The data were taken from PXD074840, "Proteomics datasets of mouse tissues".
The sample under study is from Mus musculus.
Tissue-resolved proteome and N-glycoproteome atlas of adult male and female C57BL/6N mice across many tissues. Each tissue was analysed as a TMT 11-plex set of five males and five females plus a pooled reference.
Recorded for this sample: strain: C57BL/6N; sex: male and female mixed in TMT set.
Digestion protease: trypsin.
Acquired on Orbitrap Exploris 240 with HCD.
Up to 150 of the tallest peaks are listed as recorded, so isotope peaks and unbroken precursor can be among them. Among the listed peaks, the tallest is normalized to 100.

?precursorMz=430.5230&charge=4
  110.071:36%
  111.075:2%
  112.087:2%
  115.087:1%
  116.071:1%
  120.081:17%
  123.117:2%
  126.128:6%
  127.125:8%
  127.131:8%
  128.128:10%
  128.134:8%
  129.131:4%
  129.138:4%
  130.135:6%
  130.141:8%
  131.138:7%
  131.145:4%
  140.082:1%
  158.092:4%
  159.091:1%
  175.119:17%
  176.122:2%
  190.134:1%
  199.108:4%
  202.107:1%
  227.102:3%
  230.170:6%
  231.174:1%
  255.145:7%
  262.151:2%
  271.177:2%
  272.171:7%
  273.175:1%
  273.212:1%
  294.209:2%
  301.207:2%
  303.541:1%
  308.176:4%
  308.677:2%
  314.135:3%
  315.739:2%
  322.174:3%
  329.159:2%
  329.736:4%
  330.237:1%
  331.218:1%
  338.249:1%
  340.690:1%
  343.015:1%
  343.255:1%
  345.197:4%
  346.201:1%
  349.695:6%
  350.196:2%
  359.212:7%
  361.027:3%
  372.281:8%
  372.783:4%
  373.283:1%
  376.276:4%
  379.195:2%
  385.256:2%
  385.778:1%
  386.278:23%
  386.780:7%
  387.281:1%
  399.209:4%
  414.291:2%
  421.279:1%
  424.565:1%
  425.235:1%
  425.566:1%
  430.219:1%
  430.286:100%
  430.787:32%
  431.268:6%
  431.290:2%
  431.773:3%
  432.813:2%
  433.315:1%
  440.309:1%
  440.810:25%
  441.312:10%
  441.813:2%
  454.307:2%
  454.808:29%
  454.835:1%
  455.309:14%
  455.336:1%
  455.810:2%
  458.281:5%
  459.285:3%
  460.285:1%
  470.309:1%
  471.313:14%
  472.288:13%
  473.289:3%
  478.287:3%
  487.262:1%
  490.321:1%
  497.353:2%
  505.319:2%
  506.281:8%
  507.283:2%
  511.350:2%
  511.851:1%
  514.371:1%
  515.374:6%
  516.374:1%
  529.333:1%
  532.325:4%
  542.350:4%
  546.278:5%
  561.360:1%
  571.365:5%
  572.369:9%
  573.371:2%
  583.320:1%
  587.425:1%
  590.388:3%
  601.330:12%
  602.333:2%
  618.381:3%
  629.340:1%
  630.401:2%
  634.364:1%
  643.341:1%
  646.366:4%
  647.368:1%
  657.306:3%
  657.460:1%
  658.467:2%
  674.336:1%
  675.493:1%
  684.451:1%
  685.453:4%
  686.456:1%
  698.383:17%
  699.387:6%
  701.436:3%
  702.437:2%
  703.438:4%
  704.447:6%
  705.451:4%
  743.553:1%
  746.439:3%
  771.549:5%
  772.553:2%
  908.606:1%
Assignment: (tmt)-K(tmt)ALHIPESLPR (prob. 0.99)
Modified residues: a TMT 6/10/11-plex tag on the N-terminus and a TMT 6/10/11-plex tag on K1 | Theoretical neutral mass: 1718.0609 Da | Precursor error: +1.2 ppm | Intensity explained: 44% | From protein: Lysosomal protective protein (Ctsa, P16675) | Position in protein: 342-352 | Taxon: Mus musculus | Order not fixed by the main ion series: none
Fragment ions: 110.071 H immonium | 454.808 b4++ | 386.278 b3++ | 175.119 y1 | 698.383 y6 | 455.309 b4++ M+1 | 472.288 y4 | 601.330 y5 | 128.128 tag reporter | 127.131 tag reporter | 128.134 tag reporter | 130.141 tag reporter | 127.125 tag reporter | 255.145 y2-NH3 | 386.780 b3++ M+1 | 272.171 y2 | 131.138 tag reporter | 130.135 tag reporter | 349.695 y6++ | 126.128 tag reporter | 699.387 y6 M+1 | 230.170 cleaved tag | 771.549 b3 | 329.736 b2++ | 199.108 internal PE-CO | 129.131 tag reporter | 158.092 y1-NH3 | 129.138 tag reporter | 131.145 tag reporter | 473.289 y4 M+1 | 227.102 internal PE | 314.135 internal PES | 385.256 y3 | 511.350 b5++ | 602.333 y5 M+1 | 350.196 y6++ M+1 | 176.122 y1 M+1 | 455.810 b4++ M+2 | 112.087 R-NH3 immonium | 111.075 H immonium M+1 | 658.467 b2 | 772.553 b3 M+1 | 583.320 y5-H2O | 743.553 a3 | 387.281 b3++ M+2 | 587.425 b1 | 511.851 b5++ M+1 | 330.237 b2++ M+1 | 303.541 b4+++ | 340.690 y6-H2O++ | 231.174 cleaved tag M+1 | 908.606 b4 | 273.175 y2 M+1